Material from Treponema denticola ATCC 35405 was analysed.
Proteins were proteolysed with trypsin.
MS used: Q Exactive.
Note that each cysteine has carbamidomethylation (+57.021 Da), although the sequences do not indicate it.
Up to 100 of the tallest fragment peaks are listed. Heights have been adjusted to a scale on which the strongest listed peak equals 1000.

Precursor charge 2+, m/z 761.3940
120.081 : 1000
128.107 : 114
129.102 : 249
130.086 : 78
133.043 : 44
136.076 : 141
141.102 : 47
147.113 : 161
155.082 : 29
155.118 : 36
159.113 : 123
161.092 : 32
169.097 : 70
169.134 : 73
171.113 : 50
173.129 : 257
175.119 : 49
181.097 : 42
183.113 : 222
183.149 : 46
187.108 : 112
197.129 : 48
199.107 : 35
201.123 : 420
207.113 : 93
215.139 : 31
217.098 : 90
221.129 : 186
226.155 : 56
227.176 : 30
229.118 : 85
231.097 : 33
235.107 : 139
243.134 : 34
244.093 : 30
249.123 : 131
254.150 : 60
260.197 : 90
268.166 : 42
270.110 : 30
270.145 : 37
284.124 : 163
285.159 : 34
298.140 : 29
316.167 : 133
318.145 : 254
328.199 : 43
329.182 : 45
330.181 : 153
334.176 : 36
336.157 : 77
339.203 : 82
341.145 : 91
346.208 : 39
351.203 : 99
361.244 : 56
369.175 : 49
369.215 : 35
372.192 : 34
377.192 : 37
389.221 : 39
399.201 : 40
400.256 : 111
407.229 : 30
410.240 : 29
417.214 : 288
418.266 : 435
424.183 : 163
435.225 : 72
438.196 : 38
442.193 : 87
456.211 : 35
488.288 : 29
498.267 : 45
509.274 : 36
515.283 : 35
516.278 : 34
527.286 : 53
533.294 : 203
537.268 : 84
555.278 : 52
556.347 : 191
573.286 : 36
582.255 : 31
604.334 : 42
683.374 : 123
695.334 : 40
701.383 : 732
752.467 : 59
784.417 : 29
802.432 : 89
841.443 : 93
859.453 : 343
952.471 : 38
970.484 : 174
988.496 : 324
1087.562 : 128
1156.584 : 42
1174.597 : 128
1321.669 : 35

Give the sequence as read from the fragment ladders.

Precursor: m/z 761.3940; charge: 2+; neutral mass: 1520.773 Da.

We read the y series from the C-terminus, starting from water plus a proton (19.018):
y1 147.113: +128.095 = K
y2 260.197: +113.084 = L/I
y3 361.244: +101.047 = T
y4 418.266: +57.022 = G
y5 533.294: +115.028 = a gap consistent with D
y6 604.334: +71.040 = A
y7 701.383: +97.049 = P
y8 802.432: +101.049 = T
y9 859.453: +57.021 = G
y10 988.496: +129.043 = E
y11 1087.562: +99.066 = V
y12 1174.597: +87.035 = S
y13 1321.669: +147.072 = F
Remaining mass between the last y ion and MH+: 200.11 = a mass that would fit L/I + S, or T + V

b series, read from the N-terminus, beginning at a proton (1.007):
b2 201.123: +200.116 = a mass that would fit L/I + S, or T + V
b4 435.225: +234.102 = a mass that would fit A + Y, or F + S, or H + P

Combined: <gap 200.116>FSVEGTPA<gap 115.028>GTLK. These steps give only the mass of each gap. L is written for L/I.

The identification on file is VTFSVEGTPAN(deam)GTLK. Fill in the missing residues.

200.116: VT, 200.116 by calculation
115.028: N(deam), 115.027 by calculation
Whole peptide: calculated 1520.772 Da, measured 1520.773.

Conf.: confident
Ion assignments: 147.113 -> y1 | 260.197 -> y2 | 361.244 -> y3 | 418.266 -> y4 | 533.294 -> y5 | 604.334 -> y6 | 701.383 -> y7 | 802.432 -> y8 | 859.453 -> y9 | 988.496 -> y10 | 1087.562 -> y11 | 1174.597 -> y12 | 1321.669 -> y13 | 201.123 -> b2 | 435.225 -> b4 | 129.102 -> y1-H2O | 130.086 -> y1-NH3 | 400.256 -> y4-H2O | 515.283 -> y5-H2O | 683.374 -> y7-H2O | 784.417 -> y8-H2O | 841.443 -> y9-H2O | 970.484 -> y10-H2O | 1156.584 -> y12-H2O | 183.113 -> b2-H2O | 330.181 -> b3-H2O | 417.214 -> b4-H2O | 516.278 -> b5-H2O | 173.129 -> a2 | 407.229 -> a4 | 141.102 -> internal-PA-CO | 159.113 -> internal-SV-CO | 169.097 -> internal-PA | 171.113 -> internal-TP-CO | 181.097 -> internal-TP-H2O | 187.108 -> internal-SV | 197.129 -> internal-TL-H2O | 199.107 -> internal-TP | 207.113 -> internal-FS-CO | 215.139 -> internal-TL | 217.098 -> internal-FS-H2O | 221.129 -> internal-TF-CO | 229.118 -> internal-VE | 235.107 -> internal-FS | 244.093 -> internal-AN(deam)G | 249.123 -> internal-TF | 270.145 -> internal-TPA | 284.124 -> internal-PAN(deam) | 316.167 -> internal-FSV-H2O | 318.145 -> internal-TFS-H2O | 334.176 -> internal-FSV | 336.157 -> internal-TFS | 341.145 -> internal-PAN(deam)G | 442.193 -> internal-PAN(deam)GT | 555.278 -> internal-PAN(deam)GTL | 120.081 -> immonium F